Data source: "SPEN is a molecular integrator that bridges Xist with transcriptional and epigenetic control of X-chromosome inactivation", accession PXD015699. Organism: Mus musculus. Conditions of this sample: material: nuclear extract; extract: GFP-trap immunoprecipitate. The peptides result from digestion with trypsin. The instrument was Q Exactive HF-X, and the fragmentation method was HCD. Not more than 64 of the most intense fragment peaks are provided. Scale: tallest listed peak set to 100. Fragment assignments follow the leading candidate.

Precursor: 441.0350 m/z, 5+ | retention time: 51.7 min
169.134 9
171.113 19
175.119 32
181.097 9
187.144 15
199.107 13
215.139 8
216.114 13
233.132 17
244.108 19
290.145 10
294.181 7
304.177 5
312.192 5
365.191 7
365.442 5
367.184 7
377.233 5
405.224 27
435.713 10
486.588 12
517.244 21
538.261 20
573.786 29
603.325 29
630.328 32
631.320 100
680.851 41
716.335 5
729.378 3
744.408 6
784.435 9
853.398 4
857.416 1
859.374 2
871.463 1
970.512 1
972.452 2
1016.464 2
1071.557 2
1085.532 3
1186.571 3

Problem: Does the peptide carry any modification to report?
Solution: No.

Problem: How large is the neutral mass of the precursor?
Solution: 2200.139 Da [(m/z − 1.00728) × 5].

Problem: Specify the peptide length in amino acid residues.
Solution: 18 residues in total.

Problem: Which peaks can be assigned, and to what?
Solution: internal-TP-CO at 171.113, y1 at 175.119, internal-TP-H2O at 181.097, internal-TL-CO at 187.144, internal-TP at 199.107, internal-TL at 215.139, y2 at 290.145, internal-IPT-H2O at 294.181, b2 at 304.177, internal-IPT at 312.192, y6^2 at 367.184, a3 at 377.233, b3 at 405.224, y7^2 at 435.713, y12^3 at 486.588, y8^2 at 517.244, y9^2 at 573.786, a5 at 603.325, y10^2 at 630.328, b5 at 631.320, y11^2 at 680.851, y6-NH3 at 716.335, y12^2 at 729.378, b6 at 744.408, y7-NH3 at 853.398, y8-NH3 at 1016.464

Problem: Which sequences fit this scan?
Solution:
1) RFTPEIPTLLYHGTREDR [high]

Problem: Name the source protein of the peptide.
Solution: Lymphocyte-specific helicase (Hells, Q60848), residues 275 to 292.